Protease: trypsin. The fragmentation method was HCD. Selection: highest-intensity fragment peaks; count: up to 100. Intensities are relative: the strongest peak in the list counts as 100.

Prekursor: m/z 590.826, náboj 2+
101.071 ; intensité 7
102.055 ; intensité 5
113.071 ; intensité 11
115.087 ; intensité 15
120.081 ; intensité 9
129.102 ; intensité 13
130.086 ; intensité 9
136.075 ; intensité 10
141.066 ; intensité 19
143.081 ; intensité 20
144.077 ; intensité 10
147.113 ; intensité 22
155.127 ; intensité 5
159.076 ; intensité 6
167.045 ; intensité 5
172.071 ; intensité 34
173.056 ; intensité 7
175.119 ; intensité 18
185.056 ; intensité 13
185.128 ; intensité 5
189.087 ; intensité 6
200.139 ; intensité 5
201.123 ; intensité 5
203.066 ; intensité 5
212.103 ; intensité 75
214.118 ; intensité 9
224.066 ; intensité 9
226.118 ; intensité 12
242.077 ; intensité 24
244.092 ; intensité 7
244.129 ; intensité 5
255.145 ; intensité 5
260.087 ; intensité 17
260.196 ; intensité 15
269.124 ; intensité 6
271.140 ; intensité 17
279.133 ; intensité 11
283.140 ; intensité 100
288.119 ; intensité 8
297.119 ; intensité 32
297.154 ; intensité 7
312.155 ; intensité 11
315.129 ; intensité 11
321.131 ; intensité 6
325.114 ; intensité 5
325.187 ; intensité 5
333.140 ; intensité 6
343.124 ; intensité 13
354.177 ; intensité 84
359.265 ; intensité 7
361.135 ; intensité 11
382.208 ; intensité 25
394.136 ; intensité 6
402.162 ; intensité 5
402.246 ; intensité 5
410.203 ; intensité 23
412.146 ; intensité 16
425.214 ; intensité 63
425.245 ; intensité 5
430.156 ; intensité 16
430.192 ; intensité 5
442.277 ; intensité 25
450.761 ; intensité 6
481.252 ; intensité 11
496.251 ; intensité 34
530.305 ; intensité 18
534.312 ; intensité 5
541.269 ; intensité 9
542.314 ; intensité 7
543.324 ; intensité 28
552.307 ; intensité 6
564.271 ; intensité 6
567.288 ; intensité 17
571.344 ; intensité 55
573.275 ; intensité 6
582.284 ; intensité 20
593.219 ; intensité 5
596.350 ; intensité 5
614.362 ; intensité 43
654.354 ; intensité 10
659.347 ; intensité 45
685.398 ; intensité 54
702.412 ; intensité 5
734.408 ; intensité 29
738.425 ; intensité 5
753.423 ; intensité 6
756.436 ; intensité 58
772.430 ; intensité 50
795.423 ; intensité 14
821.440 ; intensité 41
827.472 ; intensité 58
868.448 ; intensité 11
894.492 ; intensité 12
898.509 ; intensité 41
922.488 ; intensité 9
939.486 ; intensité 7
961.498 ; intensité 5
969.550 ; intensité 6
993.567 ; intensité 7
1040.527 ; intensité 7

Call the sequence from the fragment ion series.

The precursor is at m/z 590.826, its charge is 2+, and its neutral mass is 1179.637 Da.

In the y series, reading runs from the C-terminus and begins at water plus a proton (19.018):
y1 175.119: +156.101 = R
y 442.277: +267.158 = an unresolved gap
y 543.324: +101.047 = T
y 614.362: +71.038 = A
y 685.398: +71.036 = A
y 756.436: +71.038 = A
y 827.472: +71.036 = A
y 898.509: +71.037 = A
y 969.550: +71.041 = A
MH+ minus the last y ion: 211.09 = a gap consistent with N + P

b ladder from the N-terminus, baseline proton = 1.007:
b1 141.066: +140.059 = P with the terminal +43.01
b2 212.103: +71.037 = A
b3 283.140: +71.037 = A
b4 354.177: +71.037 = A
b5 425.214: +71.037 = A
b6 496.251: +71.037 = A
b7 567.288: +71.037 = A

Putting the steps together: (+43.01)-PAAAAAAAT<267.158>R. This is not a full sequence.

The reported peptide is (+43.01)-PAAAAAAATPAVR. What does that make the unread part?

267.158 Da is PAV, whose residues add up to 267.158.
Peptide mass: 1179.636 Da (calculated).

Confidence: 0.99
Identified fragments:
175.12 → y1+ +R
442.28 → y4+ +PAV
543.32 → y5+ +T
614.36 → y6+ +A
685.40 → y7+ +A
756.44 → y8+ +A
827.47 → y9+ +A
898.51 → y10+ +A
969.55 → y11+ +A
141.07 → b1+ +(+43.01)-P
212.10 → b2+ +A
283.14 → b3+ +A
354.18 → b4+ +A
425.21 → b5+ +A
496.25 → b6+ +A
567.29 → b7+ +A
596.35 → y6-H2O+
738.43 → y8-H2O+
113.07 → a1+
255.15 → a3+
115.09 → AA-CO internal
143.08 → AA internal
214.12 → AAA internal
226.12 → AAT-H2O internal
244.13 → AAT internal